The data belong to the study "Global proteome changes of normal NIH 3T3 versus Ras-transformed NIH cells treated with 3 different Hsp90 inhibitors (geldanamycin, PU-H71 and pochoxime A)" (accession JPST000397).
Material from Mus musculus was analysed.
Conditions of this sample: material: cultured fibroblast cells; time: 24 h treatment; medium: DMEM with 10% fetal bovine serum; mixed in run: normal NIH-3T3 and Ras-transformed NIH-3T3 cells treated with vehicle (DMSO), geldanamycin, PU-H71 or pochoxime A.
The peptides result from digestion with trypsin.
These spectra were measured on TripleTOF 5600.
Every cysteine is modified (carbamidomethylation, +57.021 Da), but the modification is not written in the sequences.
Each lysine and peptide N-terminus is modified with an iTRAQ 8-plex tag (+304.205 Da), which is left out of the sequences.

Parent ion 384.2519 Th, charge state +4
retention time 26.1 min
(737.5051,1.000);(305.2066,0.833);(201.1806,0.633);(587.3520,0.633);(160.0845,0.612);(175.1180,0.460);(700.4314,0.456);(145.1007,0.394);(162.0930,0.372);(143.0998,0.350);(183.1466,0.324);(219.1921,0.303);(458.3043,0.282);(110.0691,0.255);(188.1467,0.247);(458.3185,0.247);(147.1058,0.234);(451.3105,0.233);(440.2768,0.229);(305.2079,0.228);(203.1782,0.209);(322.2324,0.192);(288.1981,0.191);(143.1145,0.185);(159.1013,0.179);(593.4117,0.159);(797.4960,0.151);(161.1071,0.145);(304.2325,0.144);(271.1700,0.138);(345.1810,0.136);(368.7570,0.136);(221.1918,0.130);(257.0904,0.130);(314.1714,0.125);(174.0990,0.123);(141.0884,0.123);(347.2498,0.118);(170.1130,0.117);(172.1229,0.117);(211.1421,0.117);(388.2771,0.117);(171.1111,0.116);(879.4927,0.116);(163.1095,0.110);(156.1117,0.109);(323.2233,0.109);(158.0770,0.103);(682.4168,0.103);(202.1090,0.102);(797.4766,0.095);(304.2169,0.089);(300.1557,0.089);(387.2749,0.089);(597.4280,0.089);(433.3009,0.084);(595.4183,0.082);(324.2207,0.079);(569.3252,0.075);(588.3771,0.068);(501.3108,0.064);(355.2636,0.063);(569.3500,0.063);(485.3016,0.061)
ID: KPLEAVLR
Certainty: 99%
Close rivals: -
Precursor error: -5.1 ppm; Intensity explained: 28%; Cleavages seen: 7 of 7; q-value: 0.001; Protein: Metastasis-associated protein MTA1 (Mta1, Q8K4B0); Residues whose order the peaks leave open: none
Interpreted peaks: y1 = 175.1180; y2-NH3 = 271.1700; y2 = 288.1981; internal-EAV = 300.1557; internal-LEA = 314.1714; y3 = 387.2749; y4 = 458.3043; y5-H2O = 569.3500; y5 = 587.3520; y6-H2O = 682.4168; y6 = 700.4314; b1 = 737.5051; y7 = 797.4960